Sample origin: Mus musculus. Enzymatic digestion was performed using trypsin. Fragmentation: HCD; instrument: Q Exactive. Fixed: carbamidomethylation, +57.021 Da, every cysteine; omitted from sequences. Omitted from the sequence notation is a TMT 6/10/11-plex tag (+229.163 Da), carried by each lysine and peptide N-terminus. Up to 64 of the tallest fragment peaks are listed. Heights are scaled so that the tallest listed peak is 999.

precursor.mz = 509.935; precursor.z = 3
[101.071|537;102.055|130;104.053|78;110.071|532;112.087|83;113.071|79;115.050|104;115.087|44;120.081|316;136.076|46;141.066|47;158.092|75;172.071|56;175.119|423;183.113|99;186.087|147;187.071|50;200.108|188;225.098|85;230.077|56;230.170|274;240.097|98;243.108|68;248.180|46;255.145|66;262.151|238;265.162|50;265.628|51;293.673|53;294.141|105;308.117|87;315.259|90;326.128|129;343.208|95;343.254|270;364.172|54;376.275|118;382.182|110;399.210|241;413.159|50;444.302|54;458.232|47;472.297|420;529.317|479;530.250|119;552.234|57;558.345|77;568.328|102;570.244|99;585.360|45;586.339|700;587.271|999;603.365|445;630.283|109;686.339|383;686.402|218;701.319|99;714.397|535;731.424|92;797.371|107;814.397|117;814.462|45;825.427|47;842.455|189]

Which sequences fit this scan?
LEGGQQVGMHSR
Confidence in the match: 99%

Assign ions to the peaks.
mz,ion
587.27,y5
586.34,b4
101.07,imm Q
714.40,b5
110.07,imm H
529.32,b3
175.12,y1
472.30,b2
686.34,y6
230.17,cleaved tag
343.25,b1
399.21,y3
262.15,y2
686.40,a5
842.46,b6
200.11,y3++
186.09,internal GQ
102.06,imm E
326.13,internal GMH
530.25,y4
814.40,y7
382.18,y3-NH3
797.37,y7-NH3
294.14,y5++
115.05,internal GG
568.33,b4-H2O
570.24,y5-NH3
315.26,a1
225.10,internal HS
112.09,imm R-NH3
104.05,imm M
558.35,a4
158.09,y1-NH3
243.11,internal GGQ
444.30,a2
265.63,y4++
187.07,internal EG
413.16,internal GMHS
825.43,b6-NH3
814.46,a6